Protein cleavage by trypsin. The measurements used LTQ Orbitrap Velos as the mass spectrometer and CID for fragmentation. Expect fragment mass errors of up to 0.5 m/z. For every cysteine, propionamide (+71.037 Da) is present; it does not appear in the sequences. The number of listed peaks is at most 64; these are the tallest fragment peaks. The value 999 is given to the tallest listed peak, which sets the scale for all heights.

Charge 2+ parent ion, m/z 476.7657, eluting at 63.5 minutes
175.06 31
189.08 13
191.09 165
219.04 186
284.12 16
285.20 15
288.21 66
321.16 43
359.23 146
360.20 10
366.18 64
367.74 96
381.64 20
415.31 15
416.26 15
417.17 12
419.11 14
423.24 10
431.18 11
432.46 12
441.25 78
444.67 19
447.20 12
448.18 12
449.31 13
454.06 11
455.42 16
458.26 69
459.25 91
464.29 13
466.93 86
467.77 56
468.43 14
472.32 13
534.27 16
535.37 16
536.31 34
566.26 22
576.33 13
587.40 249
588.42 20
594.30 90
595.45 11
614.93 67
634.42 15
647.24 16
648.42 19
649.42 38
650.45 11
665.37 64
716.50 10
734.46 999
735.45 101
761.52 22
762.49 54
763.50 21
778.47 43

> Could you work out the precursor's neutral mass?
The calculation (m/z − 1.00728) × 2 returns 951.517 Da.

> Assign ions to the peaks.
y6 (734.46), y5 (587.40), b2 (219.04), a2 (191.09), y3 (359.23), y6 isotope (735.45), y6(2+) (367.74), b5 (594.30), y7(2+) (441.25), y2 (288.21), b6 (665.37), b3 (366.18), b7 (778.47), y1 (175.06), a5 (566.26), y5 isotope (588.42), b5 isotope (595.45), y3 isotope (360.20)

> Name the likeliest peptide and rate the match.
{"AFFDLALR": "99%"}

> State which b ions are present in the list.
b2, b3, b5, b6 and b7.